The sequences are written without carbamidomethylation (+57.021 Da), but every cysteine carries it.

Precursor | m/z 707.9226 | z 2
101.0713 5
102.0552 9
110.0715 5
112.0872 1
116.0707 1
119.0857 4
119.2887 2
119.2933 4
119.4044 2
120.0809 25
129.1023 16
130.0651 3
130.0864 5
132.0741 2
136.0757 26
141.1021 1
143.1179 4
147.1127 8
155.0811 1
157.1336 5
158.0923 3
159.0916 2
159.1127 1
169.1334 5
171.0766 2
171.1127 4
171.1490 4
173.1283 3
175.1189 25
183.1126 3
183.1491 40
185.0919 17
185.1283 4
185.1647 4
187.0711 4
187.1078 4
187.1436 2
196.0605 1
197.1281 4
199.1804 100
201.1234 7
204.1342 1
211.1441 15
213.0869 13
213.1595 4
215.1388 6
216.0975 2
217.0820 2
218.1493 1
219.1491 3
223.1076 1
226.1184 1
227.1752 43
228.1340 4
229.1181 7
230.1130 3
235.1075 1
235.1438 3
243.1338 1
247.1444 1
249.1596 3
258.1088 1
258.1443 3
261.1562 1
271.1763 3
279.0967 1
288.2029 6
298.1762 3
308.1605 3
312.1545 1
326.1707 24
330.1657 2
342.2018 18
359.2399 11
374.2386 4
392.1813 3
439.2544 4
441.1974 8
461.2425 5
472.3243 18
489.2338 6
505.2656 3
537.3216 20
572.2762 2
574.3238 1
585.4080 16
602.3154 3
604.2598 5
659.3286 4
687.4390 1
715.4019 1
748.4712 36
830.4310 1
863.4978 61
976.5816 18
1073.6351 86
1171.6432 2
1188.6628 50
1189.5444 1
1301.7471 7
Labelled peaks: 112.0872 = immonium R-NH3; 136.0757 = immonium Y; 157.1336 = LA-CO internal; 158.0923 = y1-NH3; 175.1189 = y1; 183.1491 = PI-CO internal; 185.0919 = DP-CO internal; 185.1283 = LA internal; 199.1804 = a2; 201.1234 = LD-CO internal; 211.1441 = PI internal; 213.0869 = DP internal; 227.1752 = b2; 229.1181 = LD internal; 271.1763 = y2-NH3; 279.0967 = DY internal; 288.2029 = y2; 326.1707 = LDP internal; 342.2018 = b3; 359.2399 = y3; 392.1813 = IDY internal; 439.2544 = b4; 441.1974 = DPID internal; 472.3243 = y4; 489.2338 = PIDY internal; 505.2656 = IDYI internal; 537.3216 = y9 2+; 585.4080 = y5; 602.3154 = PIDYI internal; 715.4019 = PIDYIL internal; 748.4712 = y6; 830.4310 = b7; 863.4978 = y7; 976.5816 = y8; 1073.6351 = y9; 1171.6432 = y10-NH3; 1188.6628 = y10; 1301.7471 = y11
Call: ILDPIDYILALR
Match probability: 99%
Lower-ranked matches: none
Modified residues: none | Monoisotopic mass: 1413.8232 Da | Bond coverage: 11 of 11 | Source protein: PAS/PAC sensor protein (Cthe_0426, A3DCI5) | Location: 446-457 | Order taken from the database: none

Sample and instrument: The proteins were cleaved with trypsin. Peptides were fragmented with HCD and the spectra were recorded on Q Exactive.